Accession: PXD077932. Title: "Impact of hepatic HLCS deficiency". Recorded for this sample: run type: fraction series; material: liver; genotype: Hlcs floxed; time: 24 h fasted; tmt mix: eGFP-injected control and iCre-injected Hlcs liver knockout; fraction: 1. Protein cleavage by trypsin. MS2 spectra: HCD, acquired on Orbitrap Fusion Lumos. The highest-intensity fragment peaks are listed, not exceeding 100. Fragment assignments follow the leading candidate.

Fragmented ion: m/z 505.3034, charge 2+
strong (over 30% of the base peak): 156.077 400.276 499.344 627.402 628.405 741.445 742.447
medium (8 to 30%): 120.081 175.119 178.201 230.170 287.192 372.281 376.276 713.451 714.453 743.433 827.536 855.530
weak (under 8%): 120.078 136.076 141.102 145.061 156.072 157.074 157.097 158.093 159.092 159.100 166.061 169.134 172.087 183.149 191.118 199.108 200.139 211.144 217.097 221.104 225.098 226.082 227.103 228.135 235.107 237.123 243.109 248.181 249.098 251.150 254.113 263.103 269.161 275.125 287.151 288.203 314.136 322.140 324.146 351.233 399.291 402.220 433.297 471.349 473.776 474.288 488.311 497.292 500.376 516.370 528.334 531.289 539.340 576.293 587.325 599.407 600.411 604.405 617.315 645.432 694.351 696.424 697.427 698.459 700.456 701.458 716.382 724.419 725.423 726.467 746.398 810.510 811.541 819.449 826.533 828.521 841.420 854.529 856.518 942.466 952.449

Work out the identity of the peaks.
156.077 y1, 230.170 cleaved tag, 251.150 y2-H2O, 269.161 y2, 287.192 b1, 372.281 a2, 400.276 b2, 471.349 a3, 499.344 b3, 599.407 a4, 627.402 b4, 713.451 a5, 724.419 b5-NH3, 741.445 b5, 826.533 a6, 854.529 b6

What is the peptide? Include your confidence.
* (+229.16)-GIVQNLH [high]

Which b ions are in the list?
b1, b2, b3, b4, b5 and b6.

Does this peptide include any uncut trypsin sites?
No missed sites.

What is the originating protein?
Sedoheptulokinase (Shpk, Q9D5J6), residues 403 to 409.

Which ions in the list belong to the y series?
y1 and y2.